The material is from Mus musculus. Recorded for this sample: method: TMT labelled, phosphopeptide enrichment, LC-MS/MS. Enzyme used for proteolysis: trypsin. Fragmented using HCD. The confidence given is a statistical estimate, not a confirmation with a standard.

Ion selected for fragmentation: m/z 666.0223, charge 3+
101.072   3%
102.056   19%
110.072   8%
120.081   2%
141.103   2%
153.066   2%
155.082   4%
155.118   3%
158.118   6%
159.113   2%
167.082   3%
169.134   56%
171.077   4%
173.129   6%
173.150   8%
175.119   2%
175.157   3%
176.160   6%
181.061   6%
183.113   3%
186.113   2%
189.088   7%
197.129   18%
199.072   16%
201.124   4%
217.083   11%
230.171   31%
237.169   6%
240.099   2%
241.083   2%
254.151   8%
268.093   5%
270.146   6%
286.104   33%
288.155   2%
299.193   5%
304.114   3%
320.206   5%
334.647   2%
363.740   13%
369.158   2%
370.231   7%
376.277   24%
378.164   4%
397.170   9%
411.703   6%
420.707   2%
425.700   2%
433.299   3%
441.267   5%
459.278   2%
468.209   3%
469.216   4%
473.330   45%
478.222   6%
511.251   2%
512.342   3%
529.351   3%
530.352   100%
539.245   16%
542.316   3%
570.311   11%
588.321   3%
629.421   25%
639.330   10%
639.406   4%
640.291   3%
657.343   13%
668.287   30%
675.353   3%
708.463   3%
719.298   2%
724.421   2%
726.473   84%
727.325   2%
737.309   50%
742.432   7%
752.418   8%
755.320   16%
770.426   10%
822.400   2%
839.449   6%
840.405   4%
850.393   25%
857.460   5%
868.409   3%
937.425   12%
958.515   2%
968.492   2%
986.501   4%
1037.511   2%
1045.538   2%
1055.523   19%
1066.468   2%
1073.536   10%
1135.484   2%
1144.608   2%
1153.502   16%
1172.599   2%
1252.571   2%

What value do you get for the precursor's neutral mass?
Subtract 1.00728 from the m/z and multiply the result by 3: 1995.045 Da.

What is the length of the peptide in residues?
Residue count: 15.

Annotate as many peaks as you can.
- 376.28: y1
- 473.33: y2
- 237.17: y2^2+
- 530.35: y3
- 629.42: y4
- 726.47: y5
- 363.74: y5^2+
- 397.17: b1
- 468.21: b2
- 539.25: b3
- 668.29: b4
- 755.32: b5
- 868.41: b6
- 512.34: y3-18
- 370.23: b2-98
- 441.27: b3-98
- 570.31: b4-98
- 657.34: b5-98
- 737.31: b5-18
- 770.43: b6-98
- 850.39: b6-18
- 857.46: b7-98
- 937.43: b7-18
- 986.50: b8-98
- 1066.47: b8-18
- 1073.54: b9-98
- 1153.50: b9-18
- 1172.60: b10-98
- 1252.57: b10-18
- 511.25: a3
- 640.29: a4
- 727.33: a5
- 840.41: a6
- 155.08: internal GP
- 169.13: internal VP-28
- 173.13: internal SI-28
- 183.11: internal SI-18
- 189.09: internal ES-28
- 197.13: internal VP
- 199.07: internal ES-18
- 201.12: internal SI
- 217.08: internal ES
- 254.15: internal PVG
- 270.15: internal SIS-18
- 286.10: internal SES-18
- 288.16: internal SIS
- 304.11: internal SES
- 102.06: Imm-E
- 230.17: tag ion

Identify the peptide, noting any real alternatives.
[TMT6plex]-S[Phospho]AAESISESVPVGPK[TMT6plex], very strong, 99%